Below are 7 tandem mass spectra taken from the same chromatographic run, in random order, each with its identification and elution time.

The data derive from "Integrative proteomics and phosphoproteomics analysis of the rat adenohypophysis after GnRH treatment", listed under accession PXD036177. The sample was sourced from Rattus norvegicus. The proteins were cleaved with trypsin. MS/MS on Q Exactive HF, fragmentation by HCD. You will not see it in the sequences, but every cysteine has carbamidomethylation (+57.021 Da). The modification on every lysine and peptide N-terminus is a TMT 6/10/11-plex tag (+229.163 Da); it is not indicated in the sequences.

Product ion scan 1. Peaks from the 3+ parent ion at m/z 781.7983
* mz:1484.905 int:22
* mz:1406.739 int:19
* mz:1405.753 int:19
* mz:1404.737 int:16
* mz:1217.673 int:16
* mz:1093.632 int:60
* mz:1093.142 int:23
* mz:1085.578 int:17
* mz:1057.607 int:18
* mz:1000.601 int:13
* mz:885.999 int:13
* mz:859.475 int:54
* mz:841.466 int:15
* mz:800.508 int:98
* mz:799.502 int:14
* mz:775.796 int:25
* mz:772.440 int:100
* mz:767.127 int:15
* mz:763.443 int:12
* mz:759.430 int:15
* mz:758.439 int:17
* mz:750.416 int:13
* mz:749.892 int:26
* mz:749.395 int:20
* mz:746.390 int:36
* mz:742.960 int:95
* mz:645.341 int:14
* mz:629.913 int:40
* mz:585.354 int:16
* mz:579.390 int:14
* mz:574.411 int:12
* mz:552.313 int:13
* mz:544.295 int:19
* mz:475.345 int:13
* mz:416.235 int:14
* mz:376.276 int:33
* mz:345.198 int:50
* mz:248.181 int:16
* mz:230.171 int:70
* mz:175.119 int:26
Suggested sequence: DAGATTIPETKPEVVK (near certain, 99%)
Interpreted peaks:
- cleaved tag, 230.171
- b1, 345.198
- y1, 376.276
- b2, 416.235
- y2, 475.345
- b4, 544.295
- y3, 574.411
- y6++, 579.390
- y7++, 629.913
- b5, 645.341
- y9++, 742.960
- b6, 746.390
- b11-H2O++, 763.443
- b11++, 772.440
- precursor-H2O+++, 775.796
- y10++, 799.502
- y5, 800.508
- b7-H2O, 841.466
- b7, 859.475
- b9, 1085.578
- y9, 1484.905
Elution time: 34.5 minutes

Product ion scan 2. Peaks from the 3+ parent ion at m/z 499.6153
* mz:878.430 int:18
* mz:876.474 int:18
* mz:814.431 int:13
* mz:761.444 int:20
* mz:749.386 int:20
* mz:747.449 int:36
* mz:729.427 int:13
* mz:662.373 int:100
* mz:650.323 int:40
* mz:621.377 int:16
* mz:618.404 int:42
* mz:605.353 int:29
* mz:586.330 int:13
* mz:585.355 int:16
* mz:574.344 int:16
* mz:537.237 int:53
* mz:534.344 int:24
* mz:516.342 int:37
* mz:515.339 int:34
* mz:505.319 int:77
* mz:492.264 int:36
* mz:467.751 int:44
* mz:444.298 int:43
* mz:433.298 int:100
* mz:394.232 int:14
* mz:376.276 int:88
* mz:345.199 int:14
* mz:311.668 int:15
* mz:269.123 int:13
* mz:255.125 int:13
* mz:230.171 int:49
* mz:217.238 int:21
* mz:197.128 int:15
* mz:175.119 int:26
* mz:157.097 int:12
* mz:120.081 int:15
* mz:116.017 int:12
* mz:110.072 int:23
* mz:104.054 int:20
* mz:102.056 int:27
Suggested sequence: DFIGVDSTGK (very likely, 90%)
Interpreted peaks:
- imm. F, 120.081
- GV internal, 157.097
- cleaved tag, 230.171
- b1, 345.199
- y1, 376.276
- y2, 433.298
- b2, 492.264
- y3-H2O, 516.342
- y3, 534.344
- b3, 605.353
- y4, 621.377
- b4, 662.373
- b5, 761.444
- b6, 876.474
Elution time: 37.6 minutes

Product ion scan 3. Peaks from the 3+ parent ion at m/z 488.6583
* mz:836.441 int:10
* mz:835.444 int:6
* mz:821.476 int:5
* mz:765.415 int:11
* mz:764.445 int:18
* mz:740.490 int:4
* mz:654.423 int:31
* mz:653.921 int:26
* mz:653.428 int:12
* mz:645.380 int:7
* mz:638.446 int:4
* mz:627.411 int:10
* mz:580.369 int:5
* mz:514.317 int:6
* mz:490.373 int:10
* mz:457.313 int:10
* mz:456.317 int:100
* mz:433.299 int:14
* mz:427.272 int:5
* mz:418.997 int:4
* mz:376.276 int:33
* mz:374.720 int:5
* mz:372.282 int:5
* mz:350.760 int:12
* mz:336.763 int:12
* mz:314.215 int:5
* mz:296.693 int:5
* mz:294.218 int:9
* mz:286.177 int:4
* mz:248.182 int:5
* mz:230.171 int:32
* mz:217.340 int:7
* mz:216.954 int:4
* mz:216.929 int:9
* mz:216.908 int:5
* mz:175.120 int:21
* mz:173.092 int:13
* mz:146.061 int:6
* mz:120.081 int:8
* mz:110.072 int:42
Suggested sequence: KLPSGFK (near certain, 98%)
Interpreted peaks:
- imm. F, 120.081
- cleaved tag, 230.171
- b1++, 294.218
- b2++, 350.760
- y1, 376.276
- y3, 580.369
- y5, 764.445
Elution time: 32.0 minutes

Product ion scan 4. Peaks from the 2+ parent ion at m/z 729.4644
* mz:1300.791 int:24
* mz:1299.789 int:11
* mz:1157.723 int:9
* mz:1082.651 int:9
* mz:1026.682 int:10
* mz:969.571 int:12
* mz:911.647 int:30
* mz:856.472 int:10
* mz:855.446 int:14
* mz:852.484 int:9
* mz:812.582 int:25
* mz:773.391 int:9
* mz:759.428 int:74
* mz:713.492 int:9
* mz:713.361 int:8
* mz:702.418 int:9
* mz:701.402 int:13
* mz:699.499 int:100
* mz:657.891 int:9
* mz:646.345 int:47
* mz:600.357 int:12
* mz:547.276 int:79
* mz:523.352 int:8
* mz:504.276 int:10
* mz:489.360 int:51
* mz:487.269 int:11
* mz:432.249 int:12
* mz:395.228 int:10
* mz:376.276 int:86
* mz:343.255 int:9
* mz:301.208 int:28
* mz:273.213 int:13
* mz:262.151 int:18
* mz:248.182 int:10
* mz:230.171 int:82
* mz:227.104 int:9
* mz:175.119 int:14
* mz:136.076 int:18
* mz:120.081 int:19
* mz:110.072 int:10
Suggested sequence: AMDVLPILK (near certain, 99%)
Interpreted peaks:
- cleaved tag, 230.171
- a1, 273.213
- b1, 301.208
- y1, 376.276
- b2, 432.249
- y2, 489.360
- b3, 547.276
- b4, 646.345
- y4, 699.499
- b5, 759.428
- y5, 812.582
- y6, 911.647
- b7, 969.571
- y7, 1026.682
- b8, 1082.651
- y8, 1157.723
Elution time: 49.8 minutes

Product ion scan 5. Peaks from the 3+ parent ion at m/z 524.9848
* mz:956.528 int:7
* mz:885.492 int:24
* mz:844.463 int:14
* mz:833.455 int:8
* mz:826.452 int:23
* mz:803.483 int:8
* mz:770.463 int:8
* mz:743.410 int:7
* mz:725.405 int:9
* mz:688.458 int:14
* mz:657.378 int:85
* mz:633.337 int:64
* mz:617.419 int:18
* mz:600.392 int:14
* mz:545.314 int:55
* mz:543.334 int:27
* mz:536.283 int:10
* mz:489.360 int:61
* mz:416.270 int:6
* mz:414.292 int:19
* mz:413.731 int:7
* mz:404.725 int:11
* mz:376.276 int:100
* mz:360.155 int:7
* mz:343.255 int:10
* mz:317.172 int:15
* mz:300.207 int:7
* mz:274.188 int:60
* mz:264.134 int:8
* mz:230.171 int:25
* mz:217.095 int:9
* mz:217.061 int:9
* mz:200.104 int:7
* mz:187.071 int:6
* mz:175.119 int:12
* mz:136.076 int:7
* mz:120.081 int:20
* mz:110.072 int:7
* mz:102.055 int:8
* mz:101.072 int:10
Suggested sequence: LAENIDAQLK (near certain, 99%)
Interpreted peaks:
- imm. Q, 101.072
- imm. E, 102.055
- DA internal, 187.071
- AQ internal, 200.104
- cleaved tag, 230.171
- b1, 343.255
- y1, 376.276
- b2, 414.292
- y2, 489.360
- b3, 543.334
- y3-NH3, 600.392
- y3, 617.419
- b4, 657.378
- y4, 688.458
- b5, 770.463
- y5, 803.483
- b6, 885.492
- b7, 956.528
Elution time: 40.7 minutes

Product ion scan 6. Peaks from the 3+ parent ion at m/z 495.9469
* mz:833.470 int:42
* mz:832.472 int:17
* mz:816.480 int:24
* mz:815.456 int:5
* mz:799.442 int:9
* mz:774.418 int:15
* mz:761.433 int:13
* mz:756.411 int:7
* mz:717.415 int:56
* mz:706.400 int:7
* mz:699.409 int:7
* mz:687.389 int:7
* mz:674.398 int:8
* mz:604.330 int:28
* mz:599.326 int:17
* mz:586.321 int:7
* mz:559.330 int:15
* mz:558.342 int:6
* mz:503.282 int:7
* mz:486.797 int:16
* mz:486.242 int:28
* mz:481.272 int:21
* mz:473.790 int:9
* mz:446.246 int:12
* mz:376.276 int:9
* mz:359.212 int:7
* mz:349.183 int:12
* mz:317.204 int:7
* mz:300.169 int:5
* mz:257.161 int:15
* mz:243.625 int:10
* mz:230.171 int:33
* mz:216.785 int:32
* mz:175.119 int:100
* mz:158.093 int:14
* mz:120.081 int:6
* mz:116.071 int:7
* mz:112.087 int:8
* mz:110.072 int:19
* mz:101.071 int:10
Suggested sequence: ESLQSLLHSSR (near certain, 99%)
Interpreted peaks:
- imm. Q, 101.071
- imm. H, 110.072
- imm. R-NH3, 112.087
- y1-NH3, 158.093
- y1, 175.119
- cleaved tag, 230.171
- y4++, 243.625
- y5++, 300.169
- y3, 349.183
- b1, 359.212
- b2, 446.246
- y4, 486.242
- b3, 559.330
- y5, 599.326
- b9-NH3++, 604.330
- b4, 687.389
- b5-H2O, 756.411
- b5, 774.418
- y7, 799.442
Elution time: 35.2 minutes

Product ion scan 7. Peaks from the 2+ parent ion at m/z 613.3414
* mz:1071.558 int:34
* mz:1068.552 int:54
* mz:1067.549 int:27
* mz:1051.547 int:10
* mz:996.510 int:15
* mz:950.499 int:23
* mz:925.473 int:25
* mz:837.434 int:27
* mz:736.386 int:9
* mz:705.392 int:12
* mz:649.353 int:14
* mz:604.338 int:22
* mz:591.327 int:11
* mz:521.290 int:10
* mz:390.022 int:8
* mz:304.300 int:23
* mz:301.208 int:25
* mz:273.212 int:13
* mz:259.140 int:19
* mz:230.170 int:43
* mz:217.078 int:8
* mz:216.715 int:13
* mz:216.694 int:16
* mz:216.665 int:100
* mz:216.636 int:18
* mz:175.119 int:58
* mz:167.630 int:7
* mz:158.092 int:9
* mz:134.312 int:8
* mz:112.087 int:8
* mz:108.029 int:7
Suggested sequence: AGYQSTLTR (near certain, 99%)
Interpreted peaks:
- imm. R-NH3, 112.087
- y1-NH3, 158.092
- y1, 175.119
- cleaved tag, 230.170
- y2-NH3, 259.140
- a1, 273.212
- b1, 301.208
- b3, 521.290
- precursor-H2O++, 604.338
- b4, 649.353
- y6, 705.392
- b5, 736.386
- b6, 837.434
- y8, 925.473
Elution time: 18.8 minutes